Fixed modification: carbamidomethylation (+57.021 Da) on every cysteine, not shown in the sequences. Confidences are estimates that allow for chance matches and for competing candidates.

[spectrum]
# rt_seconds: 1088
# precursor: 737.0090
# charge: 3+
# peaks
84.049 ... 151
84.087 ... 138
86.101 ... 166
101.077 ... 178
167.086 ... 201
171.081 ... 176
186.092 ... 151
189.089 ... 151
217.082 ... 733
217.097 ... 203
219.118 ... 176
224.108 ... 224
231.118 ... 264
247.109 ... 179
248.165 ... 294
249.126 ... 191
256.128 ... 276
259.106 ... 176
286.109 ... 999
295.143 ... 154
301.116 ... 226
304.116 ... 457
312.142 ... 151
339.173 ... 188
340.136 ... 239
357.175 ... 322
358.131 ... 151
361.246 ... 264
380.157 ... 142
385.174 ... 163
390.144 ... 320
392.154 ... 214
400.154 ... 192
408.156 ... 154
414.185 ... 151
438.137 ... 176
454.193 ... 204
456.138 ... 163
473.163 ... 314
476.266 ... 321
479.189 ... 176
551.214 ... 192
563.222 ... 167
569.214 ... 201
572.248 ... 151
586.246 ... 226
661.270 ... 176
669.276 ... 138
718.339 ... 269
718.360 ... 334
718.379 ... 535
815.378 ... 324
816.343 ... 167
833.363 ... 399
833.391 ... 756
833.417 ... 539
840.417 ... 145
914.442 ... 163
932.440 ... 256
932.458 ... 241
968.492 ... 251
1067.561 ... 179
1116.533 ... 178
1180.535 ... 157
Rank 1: TDSVSNGPSALTM(+15.99)VN(+0.98)GGQDLTK 90%
PTMs: oxidation on M13 and deamidation on N15 | Molecular formula: C89H149N25O38S | Calculated mass: 2208.0216 Da | Precursor mass error: -7.4 ppm | Bonds covered: 10 of 21 | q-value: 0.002 | Protein: Flagellin A (flaA, P0A0S1) | Species: Helicobacter pylori | Measured neutral mass: 2208.005 Da | Order not fixed by the main ion series: T1-D2, V4-G7, P8-L11, T12-M13, G16-Q18, T21-K22
Fragment ions: 286.109 = b3-H2O; 833.391 = y8; 217.082 = b2; 718.379 = y7; 304.116 = b3; 815.378 = y8-H2O; 357.175 = internal QDL; 476.266 = y4; 248.165 = y2; 256.128 = internal PSA; 361.246 = y3; 932.458 = y9; 301.116 = internal GQD; 586.246 = b6-H2O; 259.106 = internal SNG; 661.270 = b7; 816.343 = y8-NH3; 385.174 = b4-H2O; 914.442 = y9-H2O; 1180.535 = y11; 189.089 = a2; 358.131 = internal N(+0.98)GGQ

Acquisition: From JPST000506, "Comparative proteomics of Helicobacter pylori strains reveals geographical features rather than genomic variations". Sample details: organism: Helicobacter pylori. Proteolysis: trypsin.